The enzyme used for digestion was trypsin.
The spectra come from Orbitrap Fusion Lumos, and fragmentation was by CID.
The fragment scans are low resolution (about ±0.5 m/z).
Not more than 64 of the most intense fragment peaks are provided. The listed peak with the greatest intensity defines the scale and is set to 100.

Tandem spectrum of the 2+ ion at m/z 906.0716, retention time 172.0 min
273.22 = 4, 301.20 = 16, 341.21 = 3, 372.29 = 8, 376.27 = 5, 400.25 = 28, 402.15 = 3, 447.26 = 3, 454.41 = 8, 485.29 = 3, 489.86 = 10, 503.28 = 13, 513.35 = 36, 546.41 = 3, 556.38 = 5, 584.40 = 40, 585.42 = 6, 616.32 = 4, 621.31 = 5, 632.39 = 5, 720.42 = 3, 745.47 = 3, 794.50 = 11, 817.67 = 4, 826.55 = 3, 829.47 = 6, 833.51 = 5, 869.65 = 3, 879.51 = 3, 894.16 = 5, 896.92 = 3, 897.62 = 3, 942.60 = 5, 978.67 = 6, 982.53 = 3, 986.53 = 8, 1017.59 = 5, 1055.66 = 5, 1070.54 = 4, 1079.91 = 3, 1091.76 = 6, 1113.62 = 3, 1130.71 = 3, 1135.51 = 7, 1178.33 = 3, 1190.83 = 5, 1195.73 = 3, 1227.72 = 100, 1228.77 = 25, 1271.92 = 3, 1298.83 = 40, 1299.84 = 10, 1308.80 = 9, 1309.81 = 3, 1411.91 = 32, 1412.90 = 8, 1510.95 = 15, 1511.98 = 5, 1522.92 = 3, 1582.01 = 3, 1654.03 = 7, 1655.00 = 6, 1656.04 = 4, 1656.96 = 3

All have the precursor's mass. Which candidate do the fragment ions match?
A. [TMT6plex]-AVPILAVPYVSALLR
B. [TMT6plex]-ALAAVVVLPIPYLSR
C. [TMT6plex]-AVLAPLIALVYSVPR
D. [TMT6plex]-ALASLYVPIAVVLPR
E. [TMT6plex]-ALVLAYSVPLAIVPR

C
Matched b and y ions stand at 6 for A, 4 for B, 17 for C, 4 for D and 4 for E.

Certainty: 99%
What each peak is: 621.31: y5, 720.42: y6, 833.51: y7, 1017.59: y9, 1130.71: y10, 1227.72: y11, 1298.83: y12, 1411.91: y13, 1510.95: y14, 301.20: b1, 400.25: b2, 513.35: b3, 584.40: b4, 794.50: b6, 978.67: b8, 1091.76: b9, 1190.83: b10, 1113.62: y10-NH3, 273.22: a1, 372.29: a2, 485.29: a3, 556.38: a4, 585.42: b4 iso1, 1228.77: y11 iso1, 1299.84: y12 iso1